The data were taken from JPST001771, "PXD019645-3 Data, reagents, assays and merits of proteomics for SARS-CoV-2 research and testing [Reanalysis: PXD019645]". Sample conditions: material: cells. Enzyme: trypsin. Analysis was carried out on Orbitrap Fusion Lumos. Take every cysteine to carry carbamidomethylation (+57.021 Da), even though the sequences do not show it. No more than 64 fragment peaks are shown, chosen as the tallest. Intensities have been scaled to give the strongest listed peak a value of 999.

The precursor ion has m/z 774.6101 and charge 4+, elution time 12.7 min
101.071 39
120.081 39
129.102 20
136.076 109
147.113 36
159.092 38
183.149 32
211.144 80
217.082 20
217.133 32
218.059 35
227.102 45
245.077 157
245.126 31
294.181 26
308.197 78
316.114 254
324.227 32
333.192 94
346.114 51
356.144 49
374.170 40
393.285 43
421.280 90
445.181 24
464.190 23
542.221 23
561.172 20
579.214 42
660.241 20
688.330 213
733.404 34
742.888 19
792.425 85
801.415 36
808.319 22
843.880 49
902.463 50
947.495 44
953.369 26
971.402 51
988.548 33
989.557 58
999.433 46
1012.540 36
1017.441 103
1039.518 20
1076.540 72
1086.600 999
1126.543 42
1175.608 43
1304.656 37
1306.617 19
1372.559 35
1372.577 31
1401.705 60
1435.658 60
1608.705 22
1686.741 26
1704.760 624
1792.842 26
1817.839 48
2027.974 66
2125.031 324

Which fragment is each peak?
y1 147.113, y2 333.192, y5 688.330, y6 801.415, y7 902.463, y8 1039.518, y9 1126.543, y12 1435.658, y15 1704.760, y16 1817.839, y18 2027.974, y19 2125.031, b2 218.059, b3 346.114, b4 445.181, b7 808.319, b8 971.402, y1-H2O 129.102, y15-H2O 1686.741, y15-H2O++ 843.880, b8-H2O 953.369, internal-PL-CO 183.149, internal-PL 211.144, internal-PE 227.102, internal-PPL 308.197, internal-PLI 324.227, internal-PEE 356.144, internal-PPLI 421.280, internal-PGDGH 464.190, internal-PEEW 542.221, internal-PGDGHD 579.214, imm(Q) 101.071, imm(F) 120.081, imm(Y) 136.076, imm(W) 159.092

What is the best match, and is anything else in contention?
GCQVEFSYPPLIPGDGHDSHTLPEEWK - 99%

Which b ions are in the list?
b2, b3, b4, b7 and b8.

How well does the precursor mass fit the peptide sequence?
Against the calculated m/z of 774.6105, the error is -0.6 ppm.

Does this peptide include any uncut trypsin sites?
Missed sites: 0.